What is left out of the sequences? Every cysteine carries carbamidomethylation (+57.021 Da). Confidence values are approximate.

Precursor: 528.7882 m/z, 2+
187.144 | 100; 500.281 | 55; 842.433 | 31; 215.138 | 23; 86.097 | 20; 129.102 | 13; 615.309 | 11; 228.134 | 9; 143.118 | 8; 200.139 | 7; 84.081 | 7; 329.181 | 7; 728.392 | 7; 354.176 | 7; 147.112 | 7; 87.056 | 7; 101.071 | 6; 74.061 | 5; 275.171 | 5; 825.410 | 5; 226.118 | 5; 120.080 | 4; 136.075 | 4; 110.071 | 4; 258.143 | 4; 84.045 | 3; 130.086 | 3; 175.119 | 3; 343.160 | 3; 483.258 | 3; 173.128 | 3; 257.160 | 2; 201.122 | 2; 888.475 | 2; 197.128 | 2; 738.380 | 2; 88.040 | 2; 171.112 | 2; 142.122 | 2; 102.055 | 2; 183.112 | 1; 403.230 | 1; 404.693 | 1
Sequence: TLNLDPQQK (confidence 99%)
PTMs: none
Theoretical neutral mass: 1055.5611 Da
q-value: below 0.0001
From protein: Rieske domain-containing protein (A0A7M7H9V1)
Precursor neutral mass: 1055.562 Da
Stretches of unproven order: T1-L2
Assignments: y1 at 147.11, y2 at 275.17, y3 at 403.23, y4 at 500.28, y5 at 615.31, y6 at 728.39, y7 at 842.43, b2 at 215.14, b3 at 329.18, y1-H2O at 129.10, y1-NH3 at 130.09, y2-H2O at 257.16, y2-NH3 at 258.14, y4-NH3 at 483.26, y7-NH3 at 825.41, b2-H2O at 197.13, a1 at 74.06, a2 at 187.14, int LN-CO at 200.14, int PQ at 226.12, int LN at 228.13, int NLD at 343.16, int PQQ at 354.18, immonium Q-NH3 at 84.05, immonium K-NH3 at 84.08, immonium L/I at 86.10, immonium N at 87.06, immonium D at 88.04, immonium Q at 101.07

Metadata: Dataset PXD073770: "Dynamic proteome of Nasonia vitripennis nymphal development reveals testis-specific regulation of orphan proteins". Species of origin: Nasonia vitripennis. Digested with trypsin. Source instrument: Q Exactive HF.